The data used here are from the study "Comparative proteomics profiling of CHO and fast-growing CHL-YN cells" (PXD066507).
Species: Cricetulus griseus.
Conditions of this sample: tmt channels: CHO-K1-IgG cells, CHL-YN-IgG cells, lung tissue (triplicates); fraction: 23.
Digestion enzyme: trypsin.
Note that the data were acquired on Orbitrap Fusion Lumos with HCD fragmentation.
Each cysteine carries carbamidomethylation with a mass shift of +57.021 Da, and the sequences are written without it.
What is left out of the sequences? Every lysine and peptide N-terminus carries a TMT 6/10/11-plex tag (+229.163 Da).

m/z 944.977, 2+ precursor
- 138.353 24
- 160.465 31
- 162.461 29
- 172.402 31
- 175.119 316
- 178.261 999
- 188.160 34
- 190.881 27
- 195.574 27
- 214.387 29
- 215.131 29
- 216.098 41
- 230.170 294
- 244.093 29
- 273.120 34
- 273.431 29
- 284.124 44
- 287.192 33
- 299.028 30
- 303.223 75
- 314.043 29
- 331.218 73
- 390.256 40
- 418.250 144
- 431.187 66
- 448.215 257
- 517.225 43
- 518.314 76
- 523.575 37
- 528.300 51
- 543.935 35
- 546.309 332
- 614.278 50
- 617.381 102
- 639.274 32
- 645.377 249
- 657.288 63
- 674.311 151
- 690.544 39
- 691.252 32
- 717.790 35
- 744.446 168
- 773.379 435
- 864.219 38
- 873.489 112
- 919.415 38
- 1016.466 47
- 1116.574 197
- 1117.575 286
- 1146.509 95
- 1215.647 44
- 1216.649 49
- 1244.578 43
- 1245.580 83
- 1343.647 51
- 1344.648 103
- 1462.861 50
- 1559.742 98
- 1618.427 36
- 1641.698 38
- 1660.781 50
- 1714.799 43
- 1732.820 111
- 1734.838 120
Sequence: TSQVVEQDVPEGTDR
Certainty: 0.99
Mods: only the fixed ones
Formula: C75[13C]4H130N21[15N]O31
Monoisotopic mass: 1887.9377 Da
Explained intensity: 56%
From protein: Zinc fingers and homeoboxes protein 2 (Zhx2, G3IPD2)
Position in protein: 15-29
Fragment annotation: y1+ (175.119), y4+ (448.215), y6+ (674.311), y7+ (773.379), y9+ (1016.466), y11+ (1244.578), y12+ (1343.647), b1+ (331.218), b2+ (418.250), b3+ (546.309), b4+ (645.377), b5+ (744.446), b6+ (873.489), b8+ (1116.574), b9+ (1215.647), y2-NH3+ (273.120), y4-NH3+ (431.187), y6-NH3+ (657.288), y11-NH3++ (614.278), b3-H2O+ (528.300), a1+ (303.223), a2+ (390.256), a3+ (518.314), a4+ (617.381), SQ internal (216.098), QD internal (244.093), PEG internal (284.124), whole tag (230.170), b9+ isotope (1216.649)